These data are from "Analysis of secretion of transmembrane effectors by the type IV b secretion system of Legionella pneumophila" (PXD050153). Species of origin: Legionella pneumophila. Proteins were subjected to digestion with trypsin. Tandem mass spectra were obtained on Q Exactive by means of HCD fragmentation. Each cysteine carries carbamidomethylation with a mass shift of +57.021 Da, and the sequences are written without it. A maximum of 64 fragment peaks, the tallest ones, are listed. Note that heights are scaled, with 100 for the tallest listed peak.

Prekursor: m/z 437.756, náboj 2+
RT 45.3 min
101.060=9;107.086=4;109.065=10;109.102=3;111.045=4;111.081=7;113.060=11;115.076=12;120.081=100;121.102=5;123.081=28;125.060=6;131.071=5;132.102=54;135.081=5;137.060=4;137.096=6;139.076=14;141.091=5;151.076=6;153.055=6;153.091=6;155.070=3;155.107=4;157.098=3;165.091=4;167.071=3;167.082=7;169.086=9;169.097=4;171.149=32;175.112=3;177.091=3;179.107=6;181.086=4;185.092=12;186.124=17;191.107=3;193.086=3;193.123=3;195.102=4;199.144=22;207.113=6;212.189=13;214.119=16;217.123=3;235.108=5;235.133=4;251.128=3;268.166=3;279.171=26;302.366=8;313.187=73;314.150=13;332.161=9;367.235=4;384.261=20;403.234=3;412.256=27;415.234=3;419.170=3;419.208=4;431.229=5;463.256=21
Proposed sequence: VVNVPSFL [0.95]
Calculated mass: 873.4960 Da; Cleavages seen: 5 of 7; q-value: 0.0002; Species: Legionella pneumophila; Residues whose order the peaks leave open: P5-S6
Interpreted peaks: 120.081 (F immonium), 132.102 (y1), 157.098 (internal PS-CO), 167.082 (internal PS-H2O), 171.149 (a2), 185.092 (internal PS), 186.124 (internal VN-CO), 199.144 (b2), 207.113 (internal SF-CO), 214.119 (internal VN), 235.108 (internal SF), 279.171 (y2), 313.187 (b3), 314.150 (internal PSF-H2O), 332.161 (internal PSF), 384.261 (a4), 412.256 (b4), 431.229 (internal VPSF), 463.256 (y4)